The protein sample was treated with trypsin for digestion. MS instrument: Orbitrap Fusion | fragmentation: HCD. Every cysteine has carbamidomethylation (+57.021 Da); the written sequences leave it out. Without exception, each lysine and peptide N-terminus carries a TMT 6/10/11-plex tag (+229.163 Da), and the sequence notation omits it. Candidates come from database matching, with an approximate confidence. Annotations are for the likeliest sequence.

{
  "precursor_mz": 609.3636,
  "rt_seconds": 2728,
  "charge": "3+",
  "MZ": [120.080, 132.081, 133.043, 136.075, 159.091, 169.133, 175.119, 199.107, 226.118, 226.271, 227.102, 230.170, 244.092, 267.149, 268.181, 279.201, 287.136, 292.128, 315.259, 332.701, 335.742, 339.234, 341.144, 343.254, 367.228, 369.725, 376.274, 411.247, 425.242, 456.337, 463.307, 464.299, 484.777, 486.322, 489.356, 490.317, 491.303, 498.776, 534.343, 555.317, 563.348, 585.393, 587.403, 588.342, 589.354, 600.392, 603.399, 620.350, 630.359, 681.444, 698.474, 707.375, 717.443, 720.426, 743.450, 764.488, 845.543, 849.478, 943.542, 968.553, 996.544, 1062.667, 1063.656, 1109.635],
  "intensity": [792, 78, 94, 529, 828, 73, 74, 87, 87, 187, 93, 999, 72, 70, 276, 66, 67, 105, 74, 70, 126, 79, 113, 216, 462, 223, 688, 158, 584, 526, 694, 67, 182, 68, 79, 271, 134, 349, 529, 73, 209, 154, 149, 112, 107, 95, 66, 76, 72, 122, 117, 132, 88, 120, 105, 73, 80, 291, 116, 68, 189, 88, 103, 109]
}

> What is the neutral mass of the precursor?
Result 1825.069 Da; calc: (m/z − 1.00728) × 3.

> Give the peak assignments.
376.27  y1 +K
490.32  y2 +N
603.40  y3 +I
717.44  y4 +N
943.54  y6 +PE
343.25  b1 +L
456.34  b2 +L
681.44  b4 +PQ
1109.64  b8
585.39  y3-H2O
764.49  b5-H2O
315.26  a1
230.17  tag ion

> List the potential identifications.
LLPQTTPENINK (99%)

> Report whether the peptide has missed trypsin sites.
Missed sites: 0.

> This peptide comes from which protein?
[F-actin]-monooxygenase MICAL2 (MICAL2, O94851), residues 447 to 458.